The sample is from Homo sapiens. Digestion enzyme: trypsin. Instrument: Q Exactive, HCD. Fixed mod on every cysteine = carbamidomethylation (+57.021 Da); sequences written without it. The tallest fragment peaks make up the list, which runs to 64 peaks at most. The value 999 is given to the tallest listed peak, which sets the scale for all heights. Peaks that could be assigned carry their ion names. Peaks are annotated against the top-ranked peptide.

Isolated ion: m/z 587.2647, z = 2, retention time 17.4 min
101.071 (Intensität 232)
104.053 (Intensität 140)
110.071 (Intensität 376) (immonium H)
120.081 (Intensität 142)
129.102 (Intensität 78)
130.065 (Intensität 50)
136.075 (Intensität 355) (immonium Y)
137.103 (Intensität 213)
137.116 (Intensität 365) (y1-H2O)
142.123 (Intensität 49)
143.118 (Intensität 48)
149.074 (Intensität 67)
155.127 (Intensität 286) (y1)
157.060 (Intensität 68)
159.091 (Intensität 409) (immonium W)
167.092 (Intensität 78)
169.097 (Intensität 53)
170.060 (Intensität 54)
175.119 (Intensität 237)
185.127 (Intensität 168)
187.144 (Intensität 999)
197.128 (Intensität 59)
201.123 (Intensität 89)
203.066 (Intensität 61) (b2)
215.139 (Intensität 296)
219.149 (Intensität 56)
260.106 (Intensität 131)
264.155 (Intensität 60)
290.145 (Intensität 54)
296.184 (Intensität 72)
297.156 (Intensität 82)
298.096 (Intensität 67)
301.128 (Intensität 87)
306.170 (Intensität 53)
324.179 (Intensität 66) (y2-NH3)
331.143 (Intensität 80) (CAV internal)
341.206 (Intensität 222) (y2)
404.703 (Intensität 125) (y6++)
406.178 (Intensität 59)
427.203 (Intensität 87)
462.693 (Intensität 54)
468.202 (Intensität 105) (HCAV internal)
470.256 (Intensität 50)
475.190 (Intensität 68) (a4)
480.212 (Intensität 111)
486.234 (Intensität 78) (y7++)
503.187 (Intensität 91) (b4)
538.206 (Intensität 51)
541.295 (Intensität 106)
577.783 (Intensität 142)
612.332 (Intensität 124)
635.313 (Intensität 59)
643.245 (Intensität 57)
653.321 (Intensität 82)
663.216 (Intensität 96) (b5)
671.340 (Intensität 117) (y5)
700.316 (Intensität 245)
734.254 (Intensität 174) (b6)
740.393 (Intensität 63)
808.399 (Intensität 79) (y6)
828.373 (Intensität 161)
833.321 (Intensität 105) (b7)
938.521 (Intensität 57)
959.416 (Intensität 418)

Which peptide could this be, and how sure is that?
SDYHCAVWK(+8) (confidence 99%)